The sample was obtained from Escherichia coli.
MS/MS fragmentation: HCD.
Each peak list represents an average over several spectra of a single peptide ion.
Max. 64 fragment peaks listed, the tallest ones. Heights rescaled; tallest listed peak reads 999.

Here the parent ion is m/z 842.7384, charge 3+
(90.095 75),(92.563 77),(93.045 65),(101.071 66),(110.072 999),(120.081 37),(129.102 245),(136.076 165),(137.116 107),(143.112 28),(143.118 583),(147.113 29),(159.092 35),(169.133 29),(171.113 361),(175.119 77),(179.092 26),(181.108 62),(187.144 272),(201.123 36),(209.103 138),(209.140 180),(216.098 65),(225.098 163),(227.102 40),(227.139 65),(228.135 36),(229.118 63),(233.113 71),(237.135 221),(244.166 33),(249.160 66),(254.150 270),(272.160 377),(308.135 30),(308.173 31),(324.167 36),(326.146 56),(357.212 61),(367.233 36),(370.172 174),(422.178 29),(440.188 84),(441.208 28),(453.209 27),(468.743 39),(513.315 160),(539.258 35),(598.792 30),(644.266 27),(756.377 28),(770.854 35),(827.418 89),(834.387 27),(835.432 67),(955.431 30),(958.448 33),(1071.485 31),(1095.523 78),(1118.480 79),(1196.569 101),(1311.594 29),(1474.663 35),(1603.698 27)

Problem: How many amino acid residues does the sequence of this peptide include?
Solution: Length: 22 residues.

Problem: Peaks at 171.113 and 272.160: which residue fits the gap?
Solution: Taking the difference yields 101.047, in agreement with threonine (T), residue mass 101.048.

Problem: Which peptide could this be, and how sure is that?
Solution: GITINTSHVEYDTPTRHYAHVD, probability 0.99

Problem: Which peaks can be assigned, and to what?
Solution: 110.072: imm(H), 136.076: imm(Y), 143.118: a2, 171.113: b2, 181.108: internal AH-CO, 201.123: internal VE-CO, 209.103: internal AH, 209.140: internal HV-CO, 216.098: internal NT, 225.098: internal SH, 228.135: internal IN, 229.118: internal VE, 233.113: y2, 237.135: internal HV, 244.166: a3, 254.150: b3-H2O, 272.160: b3, 308.135: internal TSH-H2O, 308.173: internal AHV, 324.167: internal SHV, 326.146: internal TSH, 367.233: b4-H2O, 370.172: y3, 440.188: internal NTSH, 441.208: y4, 453.209: internal SHVE, 539.258: y9-H2O(2+), 598.792: y10(2+), 955.431: y16-NH3(2+), 1071.485: y18(2+), 1095.523: y9, 1196.569: y10, 1311.594: y11, 1474.663: y12, 1603.698: y13

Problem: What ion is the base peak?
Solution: The peak at m/z 110.072 belongs to imm(H), i.e. the immonium ion of histidine.

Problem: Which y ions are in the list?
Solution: y2, y3, y4, y9, y10, y11, y12, y13 and y18.

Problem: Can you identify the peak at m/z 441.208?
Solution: m/z 441.208 is assigned as y4, that is, the last 4 residues (AHVD), charge 1+.

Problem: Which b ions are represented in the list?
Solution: b2 and b3.